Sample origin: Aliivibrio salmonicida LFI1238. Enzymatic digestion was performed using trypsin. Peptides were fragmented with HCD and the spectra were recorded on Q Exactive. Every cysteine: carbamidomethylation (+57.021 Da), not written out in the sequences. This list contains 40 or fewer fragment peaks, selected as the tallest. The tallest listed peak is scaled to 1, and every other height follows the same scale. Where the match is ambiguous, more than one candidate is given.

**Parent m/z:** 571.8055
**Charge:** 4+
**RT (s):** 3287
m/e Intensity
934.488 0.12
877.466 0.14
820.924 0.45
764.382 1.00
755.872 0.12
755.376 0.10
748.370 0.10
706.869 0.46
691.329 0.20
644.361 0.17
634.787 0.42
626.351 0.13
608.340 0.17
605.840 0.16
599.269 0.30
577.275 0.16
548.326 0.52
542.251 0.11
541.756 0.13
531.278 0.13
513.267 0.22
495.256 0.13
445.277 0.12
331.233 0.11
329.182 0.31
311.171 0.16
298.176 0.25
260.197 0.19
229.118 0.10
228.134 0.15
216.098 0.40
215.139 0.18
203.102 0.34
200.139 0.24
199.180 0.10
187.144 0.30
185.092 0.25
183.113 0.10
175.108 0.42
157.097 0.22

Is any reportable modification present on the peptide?
Nope.

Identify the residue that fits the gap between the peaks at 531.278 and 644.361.
The gap equals 113.083 and corresponds to leucine or isoleucine (L/I), which has a residue mass of 113.084.

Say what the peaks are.
260.197 -> y2 | 331.233 -> y3 | 445.277 -> y4 | 548.326 -> y9^2 | 605.840 -> y10^2 | 706.869 -> y12^2 | 764.382 -> y13^2 | 820.924 -> y14^2 | 877.466 -> y15^2 | 934.488 -> y16^2 | 203.102 -> b2 | 531.278 -> b5 | 644.361 -> b6 | 755.376 -> y13-H2O^2 | 755.872 -> y13-NH3^2 | 185.092 -> b2-H2O | 298.176 -> b3-H2O | 513.267 -> b5-H2O | 626.351 -> b6-H2O | 175.108 -> a2 | 187.144 -> int. TL-CO | 200.139 -> int. NL-CO | 215.139 -> int. TL | 216.098 -> int. TN | 228.134 -> int. NL | 229.118 -> int. LD | 311.171 -> int. LTN-H2O | 329.182 -> int. LTN

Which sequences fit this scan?
TTLTNLLDSDDIRHMLNALK - confident

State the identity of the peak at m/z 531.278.
mz=531.278; ion=b5; description=the first 5 residues (TTLTN), charge 1+

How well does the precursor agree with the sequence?
Theoretical m/z 571.8046; mass error +1.6 ppm.